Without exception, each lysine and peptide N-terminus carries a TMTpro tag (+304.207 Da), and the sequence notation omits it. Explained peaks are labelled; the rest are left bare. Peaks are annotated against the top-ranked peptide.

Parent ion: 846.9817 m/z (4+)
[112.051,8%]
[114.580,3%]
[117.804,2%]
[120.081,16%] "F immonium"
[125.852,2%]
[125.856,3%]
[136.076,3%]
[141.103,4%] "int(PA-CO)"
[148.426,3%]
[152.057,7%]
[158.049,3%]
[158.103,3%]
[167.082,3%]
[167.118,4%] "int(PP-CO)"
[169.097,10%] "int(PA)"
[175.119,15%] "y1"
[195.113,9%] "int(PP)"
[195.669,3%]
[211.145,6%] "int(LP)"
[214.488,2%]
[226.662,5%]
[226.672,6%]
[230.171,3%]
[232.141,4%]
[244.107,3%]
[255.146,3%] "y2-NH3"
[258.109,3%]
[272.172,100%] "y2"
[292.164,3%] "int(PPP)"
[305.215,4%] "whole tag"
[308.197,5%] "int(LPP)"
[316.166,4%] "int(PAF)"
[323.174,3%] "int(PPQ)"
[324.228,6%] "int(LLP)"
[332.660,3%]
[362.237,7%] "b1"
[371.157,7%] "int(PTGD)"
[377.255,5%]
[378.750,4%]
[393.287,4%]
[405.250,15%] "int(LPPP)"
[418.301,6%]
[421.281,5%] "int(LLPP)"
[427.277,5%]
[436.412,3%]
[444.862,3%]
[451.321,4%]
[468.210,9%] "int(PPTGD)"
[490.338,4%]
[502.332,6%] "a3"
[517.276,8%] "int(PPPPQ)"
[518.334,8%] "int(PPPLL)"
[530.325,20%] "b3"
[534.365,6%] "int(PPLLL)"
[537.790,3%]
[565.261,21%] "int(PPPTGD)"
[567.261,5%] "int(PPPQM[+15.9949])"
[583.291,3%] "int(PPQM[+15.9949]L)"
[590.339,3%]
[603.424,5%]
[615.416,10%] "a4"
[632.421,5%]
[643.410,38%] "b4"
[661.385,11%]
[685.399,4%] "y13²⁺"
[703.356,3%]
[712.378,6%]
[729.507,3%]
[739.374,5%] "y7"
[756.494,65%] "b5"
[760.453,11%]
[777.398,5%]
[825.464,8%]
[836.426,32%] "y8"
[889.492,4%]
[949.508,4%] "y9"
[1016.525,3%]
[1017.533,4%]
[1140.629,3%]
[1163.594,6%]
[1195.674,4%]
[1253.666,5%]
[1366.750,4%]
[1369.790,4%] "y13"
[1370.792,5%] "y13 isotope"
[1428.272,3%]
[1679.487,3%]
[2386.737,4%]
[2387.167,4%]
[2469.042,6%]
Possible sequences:
  GPALLPPPPQM[+15.9949]LAPAFPPPLLLPPPTGDPR	90%
Modifications: oxidation on M11 | Chemical formula: C155[13C]7H255N35[15N]2O39S | Mass error: -0.8 ppm | Bonds covered: 10 of 29 | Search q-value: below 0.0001 | Protein match: Proline-rich protein PRCC (PRCC, Q92733) | Protein's organism: Homo sapiens | Residues whose order the peaks leave open: P2-A3, P6-P17, P18-L21, P24-D28

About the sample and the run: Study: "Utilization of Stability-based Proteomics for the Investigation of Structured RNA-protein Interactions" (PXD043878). Derived from Homo sapiens. Recorded for this sample: strain: LNCaP; material: nuclear lysate. The sample was digested using trypsin. Instrument: Orbitrap Exploris 480, HCD.